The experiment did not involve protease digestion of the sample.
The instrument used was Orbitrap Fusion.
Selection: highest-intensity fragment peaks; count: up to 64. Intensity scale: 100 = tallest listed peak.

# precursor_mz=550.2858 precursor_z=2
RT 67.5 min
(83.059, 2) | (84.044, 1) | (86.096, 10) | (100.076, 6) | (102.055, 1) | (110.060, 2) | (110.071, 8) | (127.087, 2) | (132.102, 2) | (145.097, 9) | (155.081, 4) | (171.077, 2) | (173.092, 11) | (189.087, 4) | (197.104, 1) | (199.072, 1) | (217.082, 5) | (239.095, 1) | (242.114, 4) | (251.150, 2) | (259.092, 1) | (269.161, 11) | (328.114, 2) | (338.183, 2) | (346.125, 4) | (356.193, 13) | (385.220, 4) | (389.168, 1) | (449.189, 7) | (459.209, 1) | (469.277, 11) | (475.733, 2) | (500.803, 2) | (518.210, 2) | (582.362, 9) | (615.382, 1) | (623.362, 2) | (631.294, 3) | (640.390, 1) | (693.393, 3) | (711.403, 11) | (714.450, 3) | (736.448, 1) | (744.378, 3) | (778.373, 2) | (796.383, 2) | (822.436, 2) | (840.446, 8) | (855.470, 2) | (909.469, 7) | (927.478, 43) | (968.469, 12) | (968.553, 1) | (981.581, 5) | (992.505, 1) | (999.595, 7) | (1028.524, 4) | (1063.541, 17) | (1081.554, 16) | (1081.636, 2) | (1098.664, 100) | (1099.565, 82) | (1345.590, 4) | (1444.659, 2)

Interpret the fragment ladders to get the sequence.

With m/z 550.2858 and charge 2+, the precursor has a neutral mass of 1098.557 Da.

y-ion series, C-terminus onward, starting at 19.018 (water plus a proton):
y1 132.102: +113.084 = L/I
y2 269.161: +137.059 = H
y3 356.193: +87.032 = S
y4 469.277: +113.084 = L/I
y5 582.362: +113.085 = L/I
y6 711.403: +129.041 = E
y7 840.446: +129.043 = E
y8 927.478: +87.032 = S
y9 1028.524: +101.046 = T
MH+ minus the last y ion: 71.04 = A

From the N-terminus, the b series, with one proton (1.007) as its origin:
b2 173.092: +172.085 = a gap, perhaps A + T
b4 389.168: +216.076 = a gap, perhaps C + L/I, or D + T, or E + S
b5 518.210: +129.042 = E
b6 631.294: +113.084 = L/I
b7 744.378: +113.084 = L/I
b9 968.469: +224.091 = a gap, perhaps H + S
MH+ - H2O - last b ion: 113.08 = L/I

Sequence matched: ATSEELLSHL (theoretical mass 1098.556 Da). Telling L from I takes more than these masses.

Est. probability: 0.99
Explained peaks:
1099.565	precursor
927.478	y8
356.193	y3
968.469	b9
711.403	y6
269.161	y2
469.277	y4
173.092	b2
86.096	immonium L/I
145.097	a2
582.362	y5
840.446	y7
110.071	immonium H
909.469	y8-H2O
1028.524	y9
242.114	b3-H2O
155.081	b2-H2O
346.125	int. SEE
744.378	b7
631.294	b6
693.393	y6-H2O
251.150	y2-H2O
132.102	y1
338.183	y3-H2O
822.436	y7-H2O
328.114	int. SEE-H2O
518.210	b5
475.733	b9-H2O++
102.055	immonium E
459.209	int. SEEL
389.168	b4
84.044	immonium E-H2O